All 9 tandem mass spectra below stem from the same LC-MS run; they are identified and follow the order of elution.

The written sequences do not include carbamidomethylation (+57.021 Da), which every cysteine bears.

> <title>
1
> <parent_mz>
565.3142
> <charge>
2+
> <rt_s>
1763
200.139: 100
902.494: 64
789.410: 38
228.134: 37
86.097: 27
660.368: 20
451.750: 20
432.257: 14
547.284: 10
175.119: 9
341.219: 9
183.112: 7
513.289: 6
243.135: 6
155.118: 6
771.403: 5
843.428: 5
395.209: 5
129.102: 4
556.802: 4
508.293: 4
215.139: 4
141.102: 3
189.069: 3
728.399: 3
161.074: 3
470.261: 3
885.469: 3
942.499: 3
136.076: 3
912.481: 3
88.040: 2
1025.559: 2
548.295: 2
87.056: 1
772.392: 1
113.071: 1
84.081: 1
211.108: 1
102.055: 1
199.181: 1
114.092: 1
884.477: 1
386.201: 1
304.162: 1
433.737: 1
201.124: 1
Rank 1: NILEIDKER
Certainty: 0.99
Close rivals: n/a
Modified residues: none | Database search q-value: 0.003
Fragment ions: 200.139 is a2+, 902.494 is y7+, 789.410 is y6+, 228.134 is b2+, 86.097 is L/I immonium, 660.368 is y5+, 451.750 is y7++, 432.257 is y3+, 547.284 is y4+, 175.119 is y1+, 341.219 is b3+, 243.135 is internal-LE, 771.403 is y6-H2O+, 395.209 is y6++, 556.802 is precursor-NH3++, 508.293 is y8++, 215.139 is internal-LE-CO, 470.261 is b4+, 885.469 is y7-NH3+, 88.040 is D immonium, 87.056 is a1+, 84.081 is K-NH3 immonium, 211.108 is b2-NH3+, 102.055 is E immonium, 884.477 is y7-H2O+, 386.201 is y6-H2O++, 304.162 is y2+

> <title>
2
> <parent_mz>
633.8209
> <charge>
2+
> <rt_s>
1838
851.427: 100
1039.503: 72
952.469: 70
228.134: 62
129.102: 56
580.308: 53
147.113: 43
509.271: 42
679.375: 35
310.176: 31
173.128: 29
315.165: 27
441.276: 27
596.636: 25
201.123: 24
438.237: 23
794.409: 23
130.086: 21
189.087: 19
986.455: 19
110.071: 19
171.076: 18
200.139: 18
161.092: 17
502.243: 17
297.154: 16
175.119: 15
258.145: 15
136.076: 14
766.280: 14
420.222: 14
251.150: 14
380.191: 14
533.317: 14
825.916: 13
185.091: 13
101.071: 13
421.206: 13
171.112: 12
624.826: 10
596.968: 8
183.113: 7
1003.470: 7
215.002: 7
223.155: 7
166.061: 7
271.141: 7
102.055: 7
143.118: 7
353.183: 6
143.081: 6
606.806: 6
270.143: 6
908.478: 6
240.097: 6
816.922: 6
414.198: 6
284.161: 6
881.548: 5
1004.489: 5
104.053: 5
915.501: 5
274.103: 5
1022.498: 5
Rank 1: GGLSTGDVAAQYK
Certainty: 0.99
Close rivals: n/a
Modified residues: none | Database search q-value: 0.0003
Fragment ions: 851.427 is y8+, 1039.503 is y10+, 952.469 is y9+, 228.134 is b3+, 129.102 is y1-H2O+, 580.308 is y5+, 147.113 is y1+, 509.271 is y4+, 679.375 is y6+, 310.176 is y2+, 173.128 is internal-LS-CO, 315.165 is b4+, 201.123 is internal-LS, 438.237 is y3+, 794.409 is y7+, 130.086 is y1-NH3+, 189.087 is internal-ST, 171.076 is internal-ST-H2O, 200.139 is a3+, 161.092 is internal-ST-CO, 297.154 is b4-H2O+, 258.145 is internal-GLS, 136.076 is Y immonium, 420.222 is y3-H2O+, 101.071 is Q immonium, 421.206 is y3-NH3+, 171.112 is internal-GL, 183.113 is internal-LS-H2O, 271.141 is internal-AAQ, 143.118 is internal-GL-CO, 143.081 is internal-AA, 274.103 is internal-TGD

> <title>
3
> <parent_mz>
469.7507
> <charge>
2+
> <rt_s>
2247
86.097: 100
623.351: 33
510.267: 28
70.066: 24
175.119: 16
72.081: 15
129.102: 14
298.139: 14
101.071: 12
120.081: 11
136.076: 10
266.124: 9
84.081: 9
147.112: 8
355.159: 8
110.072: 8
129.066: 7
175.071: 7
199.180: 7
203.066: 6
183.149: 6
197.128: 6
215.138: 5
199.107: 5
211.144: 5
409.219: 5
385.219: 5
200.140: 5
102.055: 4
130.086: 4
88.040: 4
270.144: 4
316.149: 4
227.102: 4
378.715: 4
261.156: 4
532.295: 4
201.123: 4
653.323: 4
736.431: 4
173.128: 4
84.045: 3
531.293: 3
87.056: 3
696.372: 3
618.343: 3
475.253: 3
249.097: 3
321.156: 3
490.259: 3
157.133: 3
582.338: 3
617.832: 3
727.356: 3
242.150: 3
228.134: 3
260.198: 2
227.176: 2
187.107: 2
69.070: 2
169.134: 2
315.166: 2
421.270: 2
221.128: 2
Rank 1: DSIITAYR
Certainty: 0.95
Close rivals: n/a
Modified residues: none | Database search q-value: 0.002
Fragment ions: 86.097 is L/I immonium, 623.351 is y5+, 510.267 is y4+, 175.119 is y1+, 298.139 is b3-H2O+, 136.076 is Y immonium, 175.071 is a2+, 199.180 is internal-II-CO, 203.066 is b2+, 197.128 is internal-IT-H2O, 215.138 is internal-IT, 409.219 is y3+, 88.040 is a1+, 316.149 is b3+, 201.123 is internal-SI, 736.431 is y6+, 173.128 is internal-SI-CO, 321.156 is y2-NH3+, 227.176 is internal-II

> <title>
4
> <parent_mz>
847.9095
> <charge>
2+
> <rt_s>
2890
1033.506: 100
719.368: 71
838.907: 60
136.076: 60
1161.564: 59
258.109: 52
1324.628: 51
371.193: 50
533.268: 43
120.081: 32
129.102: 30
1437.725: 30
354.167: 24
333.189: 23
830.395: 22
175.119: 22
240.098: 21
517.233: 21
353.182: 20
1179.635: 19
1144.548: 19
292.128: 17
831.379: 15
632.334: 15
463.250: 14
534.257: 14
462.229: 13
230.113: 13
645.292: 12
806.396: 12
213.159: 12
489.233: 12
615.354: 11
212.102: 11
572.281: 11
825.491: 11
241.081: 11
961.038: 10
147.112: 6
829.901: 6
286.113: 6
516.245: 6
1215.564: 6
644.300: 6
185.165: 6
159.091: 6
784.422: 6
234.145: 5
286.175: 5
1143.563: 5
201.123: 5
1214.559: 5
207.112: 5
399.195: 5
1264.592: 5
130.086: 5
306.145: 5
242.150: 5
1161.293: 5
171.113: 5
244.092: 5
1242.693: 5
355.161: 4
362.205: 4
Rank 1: QELYQWQSVAESAR
Certainty: 0.99
Close rivals: n/a
Modified residues: none | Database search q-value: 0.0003
Fragment ions: 1033.506 is y9+, 719.368 is y7+, 838.907 is precursor-H2O++, 136.076 is Y immonium, 1161.564 is y10+, 258.109 is b2+, 1324.628 is y11+, 371.193 is b3+, 533.268 is y5+, 1437.725 is y12+, 354.167 is b3-NH3+, 333.189 is y3+, 175.119 is y1+, 240.098 is b2-H2O+, 517.233 is b4-NH3+, 353.182 is b3-H2O+, 1144.548 is b9-H2O+, 292.128 is internal-YQ, 632.334 is y6+, 534.257 is b4+, 462.229 is y4+, 230.113 is a2+, 645.292 is b5-NH3+, 572.281 is y10-H2O++, 241.081 is b2-NH3+, 516.245 is b4-H2O+, 644.300 is b5-H2O+, 159.091 is W immonium, 1143.563 is y10-H2O+, 171.113 is internal-VA

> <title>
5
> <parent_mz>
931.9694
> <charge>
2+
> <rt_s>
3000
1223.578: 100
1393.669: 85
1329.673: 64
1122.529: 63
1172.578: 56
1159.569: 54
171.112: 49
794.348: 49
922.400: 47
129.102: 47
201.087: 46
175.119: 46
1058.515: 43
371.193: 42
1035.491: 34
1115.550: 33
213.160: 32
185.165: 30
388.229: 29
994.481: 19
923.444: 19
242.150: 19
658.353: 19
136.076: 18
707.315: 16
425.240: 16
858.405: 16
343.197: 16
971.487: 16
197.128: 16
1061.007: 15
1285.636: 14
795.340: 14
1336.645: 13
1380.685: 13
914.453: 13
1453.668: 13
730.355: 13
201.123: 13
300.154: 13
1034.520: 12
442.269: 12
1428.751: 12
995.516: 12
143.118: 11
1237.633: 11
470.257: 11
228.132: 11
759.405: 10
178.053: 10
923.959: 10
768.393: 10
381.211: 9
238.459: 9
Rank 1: GLAEVGLTSLQSGM(ox)DNVR
Certainty: 0.99
Close rivals: n/a
Modified residues: oxidation on M14 | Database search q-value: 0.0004
Fragment ions: 1223.578 is y11+, 1393.669 is y13+, 1329.673 is y13-CH4SO+, 1122.529 is y10+, 1159.569 is y11-CH4SO+, 171.112 is b2+, 794.348 is y7+, 922.400 is y8+, 201.087 is internal-AE, 175.119 is y1+, 1058.515 is y10-CH4SO+, 371.193 is b4+, 1035.491 is y9+, 388.229 is y3+, 923.444 is precursor-NH3++, 242.150 is b3+, 707.315 is y6+, 858.405 is y8-CH4SO+, 343.197 is a4+, 971.487 is y9-CH4SO+, 1336.645 is y12+, 201.123 is internal-SL, 300.154 is internal-AEV, 1428.751 is y14-CH4SO+, 143.118 is a2+, 470.257 is b5+

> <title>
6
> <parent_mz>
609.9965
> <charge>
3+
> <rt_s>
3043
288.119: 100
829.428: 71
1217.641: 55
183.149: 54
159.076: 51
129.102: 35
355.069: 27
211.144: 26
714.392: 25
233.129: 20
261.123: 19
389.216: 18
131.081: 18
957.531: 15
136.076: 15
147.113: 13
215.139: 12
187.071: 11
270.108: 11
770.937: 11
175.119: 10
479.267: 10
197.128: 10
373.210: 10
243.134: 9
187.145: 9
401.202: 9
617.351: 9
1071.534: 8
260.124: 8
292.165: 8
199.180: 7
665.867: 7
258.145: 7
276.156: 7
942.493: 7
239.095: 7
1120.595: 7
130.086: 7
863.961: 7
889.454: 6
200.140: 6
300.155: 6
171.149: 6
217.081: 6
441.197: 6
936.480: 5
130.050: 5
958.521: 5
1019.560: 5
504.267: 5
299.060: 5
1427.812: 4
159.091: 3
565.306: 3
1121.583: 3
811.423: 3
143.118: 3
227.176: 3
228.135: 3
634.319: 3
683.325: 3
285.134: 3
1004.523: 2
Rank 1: TGEIPIPYKPDIDLEK
Certainty: 0.99
Close rivals: n/a
Modified residues: none | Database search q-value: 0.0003
Fragment ions: 288.119 is b3+, 829.428 is y7+, 1217.641 is y10+, 183.149 is internal-IP-CO, 159.076 is b2+, 129.102 is y1-H2O+, 211.144 is internal-IP, 714.392 is y12++, 233.129 is internal-PY-CO, 261.123 is internal-PY, 389.216 is internal-PYK, 131.081 is a2+, 957.531 is y8+, 136.076 is Y immonium, 147.113 is y1+, 215.139 is internal-EI-CO, 187.071 is internal-GE, 270.108 is b3-H2O+, 770.937 is y13++, 479.267 is y8++, 373.210 is a4+, 243.134 is internal-EI, 401.202 is b4+, 617.351 is y5+, 260.124 is a3+, 292.165 is internal-YK, 665.867 is y11++, 258.145 is y2-H2O+, 276.156 is y2+, 1120.595 is y9+, 130.086 is y1-NH3+, 863.961 is y15++, 300.155 is internal-GEI, 441.197 is internal-PDID, 504.267 is y4+, 811.423 is y7-H2O+, 683.325 is internal-PDIDLE

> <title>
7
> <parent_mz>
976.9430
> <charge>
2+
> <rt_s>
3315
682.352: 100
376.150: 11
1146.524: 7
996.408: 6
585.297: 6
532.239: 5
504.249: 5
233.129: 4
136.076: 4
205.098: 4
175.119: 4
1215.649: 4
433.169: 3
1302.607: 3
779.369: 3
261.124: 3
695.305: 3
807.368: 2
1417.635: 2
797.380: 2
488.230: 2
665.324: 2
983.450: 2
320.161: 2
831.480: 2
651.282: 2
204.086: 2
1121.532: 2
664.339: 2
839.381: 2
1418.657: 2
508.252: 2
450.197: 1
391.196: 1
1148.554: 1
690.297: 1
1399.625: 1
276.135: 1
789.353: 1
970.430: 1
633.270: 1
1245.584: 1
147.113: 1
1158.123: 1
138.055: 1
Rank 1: GVYAYDYGDTAGMTPLMK
Certainty: 0.90
Close rivals: n/a
Modified residues: none | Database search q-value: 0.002
Fragment ions: 136.076 is Y immonium, 261.124 is y2-NH3+, 320.161 is b3+, 651.282 is b6-H2O+, 1121.532 is y11+, 391.196 is b4+, 1399.625 is y13+, 147.113 is y1+

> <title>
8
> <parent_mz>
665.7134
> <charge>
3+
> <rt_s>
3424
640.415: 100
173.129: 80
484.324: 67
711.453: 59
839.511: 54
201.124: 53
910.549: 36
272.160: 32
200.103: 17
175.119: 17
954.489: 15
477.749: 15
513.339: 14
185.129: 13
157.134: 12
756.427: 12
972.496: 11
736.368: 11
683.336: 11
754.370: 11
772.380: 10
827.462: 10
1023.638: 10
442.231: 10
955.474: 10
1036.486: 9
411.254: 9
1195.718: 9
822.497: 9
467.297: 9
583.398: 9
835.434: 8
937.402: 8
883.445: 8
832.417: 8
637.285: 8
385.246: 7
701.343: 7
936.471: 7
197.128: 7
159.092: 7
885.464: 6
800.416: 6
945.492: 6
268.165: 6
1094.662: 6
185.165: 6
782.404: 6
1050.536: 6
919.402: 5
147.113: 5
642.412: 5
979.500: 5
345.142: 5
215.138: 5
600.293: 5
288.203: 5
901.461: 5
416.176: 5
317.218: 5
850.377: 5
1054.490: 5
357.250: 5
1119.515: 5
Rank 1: TVAITDQATALAQAGVPVIR
Certainty: 0.99
Close rivals: n/a
Modified residues: none | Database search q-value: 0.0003
Fragment ions: 640.415 is y6+, 173.129 is a2+, 484.324 is y4+, 711.453 is y7+, 839.511 is y8+, 201.124 is b2+, 910.549 is y9+, 272.160 is b3+, 200.103 is internal-QA, 175.119 is y1+, 954.489 is b10-H2O+, 185.129 is internal-AI, 157.134 is internal-AI-CO, 972.496 is b10+, 1023.638 is y10+, 955.474 is b10-NH3+, 1195.718 is y12+, 467.297 is y4-NH3+, 583.398 is y5+, 883.445 is b9-H2O+, 385.246 is b4+, 197.128 is internal-VP, 800.416 is b8+, 1094.662 is y11+, 782.404 is b8-H2O+, 345.142 is internal-TDQ, 215.138 is internal-IT, 288.203 is y2+, 901.461 is b9+, 416.176 is internal-TDQA, 357.250 is a4+
Probable second peptide in the scan: HGEIEAVVIATGVHSFFGK [z=3] - 147.113 is y1+, 736.368 is b7+, 835.434 is b8+, 979.500 is y9+, 1050.536 is y10+

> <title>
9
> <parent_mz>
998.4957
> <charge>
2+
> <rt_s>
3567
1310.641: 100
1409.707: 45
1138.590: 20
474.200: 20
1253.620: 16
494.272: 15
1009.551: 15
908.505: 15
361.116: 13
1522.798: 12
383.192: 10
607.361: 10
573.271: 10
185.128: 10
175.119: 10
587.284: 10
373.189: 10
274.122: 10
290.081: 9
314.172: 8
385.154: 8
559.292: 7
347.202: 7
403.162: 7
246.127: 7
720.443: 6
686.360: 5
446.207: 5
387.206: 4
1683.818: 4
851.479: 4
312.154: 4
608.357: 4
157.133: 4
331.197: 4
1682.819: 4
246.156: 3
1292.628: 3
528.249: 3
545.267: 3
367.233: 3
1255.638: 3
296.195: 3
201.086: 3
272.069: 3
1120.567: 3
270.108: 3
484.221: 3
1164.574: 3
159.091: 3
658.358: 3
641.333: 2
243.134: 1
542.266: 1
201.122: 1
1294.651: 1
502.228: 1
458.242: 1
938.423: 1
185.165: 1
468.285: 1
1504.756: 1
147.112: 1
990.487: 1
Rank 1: IAECLVGDETGMIIFTAR
Certainty: 0.95
Close rivals: n/a
Modified residues: only the fixed ones
Fragment ions: 1310.641 is y12+, 1409.707 is y13+, 1138.590 is y10+, 474.200 is b4+, 1253.620 is y11+, 494.272 is y4+, 1009.551 is y9+, 908.505 is y8+, 361.116 is internal-AEC, 1522.798 is y14+, 607.361 is y5+, 185.128 is b2+, 175.119 is y1+, 587.284 is b5+, 373.189 is internal-CLV, 274.122 is internal-CL, 290.081 is internal-EC, 314.172 is b3+, 385.154 is internal-ECL-H2O, 559.292 is a5+, 347.202 is y3+, 403.162 is internal-ECL, 246.127 is internal-CL-CO, 720.443 is y6+, 686.360 is b6+, 446.207 is a4+, 1683.818 is y15+ iso1, 851.479 is y7+, 157.133 is a2+, 1682.819 is y15+, 246.156 is y2+, 1292.628 is y12-H2O+, 201.086 is internal-AE, 272.069 is internal-EC-H2O, 1120.567 is y10-H2O+, 658.358 is a6+

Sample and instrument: Enzyme: trypsin. Source instrument: Q Exactive HF.